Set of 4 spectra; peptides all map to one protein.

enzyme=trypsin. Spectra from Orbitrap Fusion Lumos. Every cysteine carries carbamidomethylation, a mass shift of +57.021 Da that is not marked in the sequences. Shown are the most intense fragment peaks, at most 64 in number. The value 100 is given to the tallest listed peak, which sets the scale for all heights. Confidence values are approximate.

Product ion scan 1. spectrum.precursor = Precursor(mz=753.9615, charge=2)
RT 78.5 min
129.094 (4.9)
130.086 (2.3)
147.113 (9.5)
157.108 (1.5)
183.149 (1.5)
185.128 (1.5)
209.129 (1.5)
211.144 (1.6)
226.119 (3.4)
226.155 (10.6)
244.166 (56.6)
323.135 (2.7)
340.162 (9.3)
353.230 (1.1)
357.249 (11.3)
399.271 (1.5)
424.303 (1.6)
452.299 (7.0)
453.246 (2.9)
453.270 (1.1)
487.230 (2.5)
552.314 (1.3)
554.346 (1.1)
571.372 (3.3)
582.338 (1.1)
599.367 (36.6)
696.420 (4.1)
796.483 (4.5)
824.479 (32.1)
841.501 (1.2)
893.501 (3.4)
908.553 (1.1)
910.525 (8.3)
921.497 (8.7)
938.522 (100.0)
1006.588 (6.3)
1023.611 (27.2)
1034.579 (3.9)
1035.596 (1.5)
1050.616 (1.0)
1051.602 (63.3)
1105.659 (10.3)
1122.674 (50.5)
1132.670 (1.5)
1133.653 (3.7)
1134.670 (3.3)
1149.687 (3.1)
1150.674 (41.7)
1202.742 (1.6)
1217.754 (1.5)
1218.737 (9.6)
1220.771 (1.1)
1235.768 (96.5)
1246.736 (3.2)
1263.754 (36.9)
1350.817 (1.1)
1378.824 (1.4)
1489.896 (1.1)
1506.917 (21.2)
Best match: RPVVFPQNLVLPK [firm]
Fragment annotation: 147.113 -> y1, 244.166 -> y2, 357.249 -> y3, 908.553 -> y8, 1350.817 -> y12, 353.230 -> b3, 452.299 -> b4, 599.367 -> b5, 696.420 -> b6, 824.479 -> b7, 938.522 -> b8, 1051.602 -> b9, 1150.674 -> b10, 1263.754 -> b11, 130.086 -> y1-NH3, 226.155 -> y2-H2O, 582.338 -> b5-NH3, 921.497 -> b8-NH3, 1034.579 -> b9-NH3, 1132.670 -> b10-H2O, 1133.653 -> b10-NH3, 1246.736 -> b11-NH3, 424.303 -> a4, 571.372 -> a5, 796.483 -> a7, 910.525 -> a8, 1023.611 -> a9, 1122.674 -> a10, 1235.768 -> a11, 1506.917 -> prec, 183.149 -> internal-LP-CO, 211.144 -> internal-LP, 226.119 -> internal-PQ, 340.162 -> internal-PQN, 453.246 -> internal-PQNL, 487.230 -> internal-FPQN, 552.314 -> internal-PQNLV

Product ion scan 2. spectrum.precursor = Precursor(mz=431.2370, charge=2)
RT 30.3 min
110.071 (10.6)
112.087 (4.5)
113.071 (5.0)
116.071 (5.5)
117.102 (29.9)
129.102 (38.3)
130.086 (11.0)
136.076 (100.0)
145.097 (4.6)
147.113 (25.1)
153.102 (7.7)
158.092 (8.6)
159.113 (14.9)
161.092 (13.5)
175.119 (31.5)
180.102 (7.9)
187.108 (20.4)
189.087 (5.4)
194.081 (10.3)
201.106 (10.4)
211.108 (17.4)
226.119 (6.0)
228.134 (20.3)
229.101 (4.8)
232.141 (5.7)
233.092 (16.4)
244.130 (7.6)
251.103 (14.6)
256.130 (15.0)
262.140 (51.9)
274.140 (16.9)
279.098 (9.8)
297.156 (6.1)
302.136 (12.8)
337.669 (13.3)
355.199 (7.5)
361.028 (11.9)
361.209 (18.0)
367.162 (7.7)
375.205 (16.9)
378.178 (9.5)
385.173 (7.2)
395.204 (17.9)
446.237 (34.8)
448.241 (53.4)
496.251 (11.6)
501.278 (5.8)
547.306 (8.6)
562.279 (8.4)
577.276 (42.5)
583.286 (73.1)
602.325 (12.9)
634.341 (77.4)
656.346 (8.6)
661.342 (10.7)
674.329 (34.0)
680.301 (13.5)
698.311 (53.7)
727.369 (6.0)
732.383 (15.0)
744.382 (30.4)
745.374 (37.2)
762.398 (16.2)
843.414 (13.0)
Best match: VQSVSVDK [firm]
Fragment annotation: 147.113 -> y1, 262.140 -> y2, 361.209 -> y3, 448.241 -> y4, 547.306 -> y5, 634.341 -> y6, 762.398 -> y7, 228.134 -> b2, 129.102 -> y1-H2O, 130.086 -> y1-NH3, 244.130 -> y2-H2O, 745.374 -> y7-NH3, 211.108 -> b2-NH3, 297.156 -> b3-H2O, 256.130 -> internal-SVS-H2O, 274.140 -> internal-SVS, 302.136 -> internal-SVD

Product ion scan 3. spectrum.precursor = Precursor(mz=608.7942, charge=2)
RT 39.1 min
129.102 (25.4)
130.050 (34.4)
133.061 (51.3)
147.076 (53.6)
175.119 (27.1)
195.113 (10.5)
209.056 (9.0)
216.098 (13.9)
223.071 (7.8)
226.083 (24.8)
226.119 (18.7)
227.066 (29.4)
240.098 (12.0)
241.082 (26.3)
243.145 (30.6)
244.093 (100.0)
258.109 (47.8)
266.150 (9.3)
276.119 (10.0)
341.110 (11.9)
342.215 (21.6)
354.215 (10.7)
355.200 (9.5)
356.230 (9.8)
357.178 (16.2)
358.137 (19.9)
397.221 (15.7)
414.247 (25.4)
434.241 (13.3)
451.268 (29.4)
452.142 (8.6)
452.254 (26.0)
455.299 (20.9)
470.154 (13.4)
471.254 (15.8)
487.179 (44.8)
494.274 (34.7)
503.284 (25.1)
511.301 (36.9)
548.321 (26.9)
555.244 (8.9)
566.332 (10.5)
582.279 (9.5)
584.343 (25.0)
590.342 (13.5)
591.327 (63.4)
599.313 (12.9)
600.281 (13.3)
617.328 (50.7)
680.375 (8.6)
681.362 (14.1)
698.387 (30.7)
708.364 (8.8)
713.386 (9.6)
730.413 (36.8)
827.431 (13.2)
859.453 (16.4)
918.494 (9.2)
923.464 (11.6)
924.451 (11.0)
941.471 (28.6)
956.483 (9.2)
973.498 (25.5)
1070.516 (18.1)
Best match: DQNEINKVEQ [firm]
Fragment annotation: 147.076 -> y1, 276.119 -> y2, 503.284 -> y4, 617.328 -> y5, 730.413 -> y6, 859.453 -> y7, 973.498 -> y8, 244.093 -> b2, 358.137 -> b3, 487.179 -> b4, 941.471 -> b8, 1070.516 -> b9, 130.050 -> y1-NH3, 258.109 -> y2-H2O, 357.178 -> y3-H2O, 599.313 -> y5-H2O, 713.386 -> y6-NH3, 226.083 -> b2-H2O, 227.066 -> b2-NH3, 341.110 -> b3-NH3, 470.154 -> b4-NH3, 923.464 -> b8-H2O, 924.451 -> b8-NH3, 216.098 -> a2, 600.281 -> prec-NH3++, 243.145 -> internal-NK, 342.215 -> internal-NKV, 356.230 -> internal-INK, 455.299 -> internal-INKV, 471.254 -> internal-NKVE

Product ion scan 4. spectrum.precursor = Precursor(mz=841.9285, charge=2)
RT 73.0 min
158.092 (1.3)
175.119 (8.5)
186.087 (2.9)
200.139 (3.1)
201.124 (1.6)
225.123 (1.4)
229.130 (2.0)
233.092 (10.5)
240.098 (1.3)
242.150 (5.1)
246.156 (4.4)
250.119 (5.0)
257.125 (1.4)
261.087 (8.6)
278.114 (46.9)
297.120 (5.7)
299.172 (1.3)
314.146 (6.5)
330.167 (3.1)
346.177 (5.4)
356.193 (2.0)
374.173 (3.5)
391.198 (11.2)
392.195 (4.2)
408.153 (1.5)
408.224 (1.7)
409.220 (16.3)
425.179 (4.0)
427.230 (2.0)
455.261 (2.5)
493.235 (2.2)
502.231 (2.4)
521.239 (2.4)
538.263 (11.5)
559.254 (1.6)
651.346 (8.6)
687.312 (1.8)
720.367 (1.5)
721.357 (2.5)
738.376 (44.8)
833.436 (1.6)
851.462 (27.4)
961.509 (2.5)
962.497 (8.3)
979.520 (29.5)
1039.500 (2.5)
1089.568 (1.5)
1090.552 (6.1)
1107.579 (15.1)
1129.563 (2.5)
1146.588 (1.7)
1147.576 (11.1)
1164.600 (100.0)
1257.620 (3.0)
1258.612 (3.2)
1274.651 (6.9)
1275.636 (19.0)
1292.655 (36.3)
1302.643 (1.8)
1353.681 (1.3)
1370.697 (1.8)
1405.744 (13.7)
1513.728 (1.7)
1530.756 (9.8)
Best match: YNLQGQQISLEYAR [firm]
Fragment annotation: 175.119 -> y1, 246.156 -> y2, 409.220 -> y3, 538.263 -> y4, 651.346 -> y5, 738.376 -> y6, 851.462 -> y7, 979.520 -> y8, 1107.579 -> y9, 1164.600 -> y10, 1292.655 -> y11, 1405.744 -> y12, 278.114 -> b2, 391.198 -> b3, 158.092 -> y1-NH3, 229.130 -> y2-NH3, 392.195 -> y3-NH3, 521.239 -> y4-NH3, 720.367 -> y6-H2O, 721.357 -> y6-NH3, 961.509 -> y8-H2O, 962.497 -> y8-NH3, 1089.568 -> y9-H2O, 1090.552 -> y9-NH3, 1146.588 -> y10-H2O, 1147.576 -> y10-NH3, 1275.636 -> y11-NH3, 261.087 -> b2-NH3, 374.173 -> b3-NH3, 502.231 -> b4-NH3, 559.254 -> b5-NH3, 687.312 -> b6-NH3, 1257.620 -> b11-NH3, 250.119 -> a2, 186.087 -> internal-QG, 201.124 -> internal-IS, 242.150 -> internal-LQ, 257.125 -> internal-QQ, 299.172 -> internal-LQG, 314.146 -> internal-QGQ, 330.167 -> internal-SLE, 356.193 -> internal-NLQ, 427.230 -> internal-LQGQ

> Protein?
Hemocyanin C-terminal domain-containing protein (g.21748, A0A1B6F5E8, Cuerna arida).

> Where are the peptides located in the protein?
VQSVSVDK (33-40), YNLQGQQISLEYAR (105-118), RPVVFPQNLVLPK (181-193), DQNEINKVEQ (259-268).

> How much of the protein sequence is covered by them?
They account for 45 of the protein's 268 residues (17%).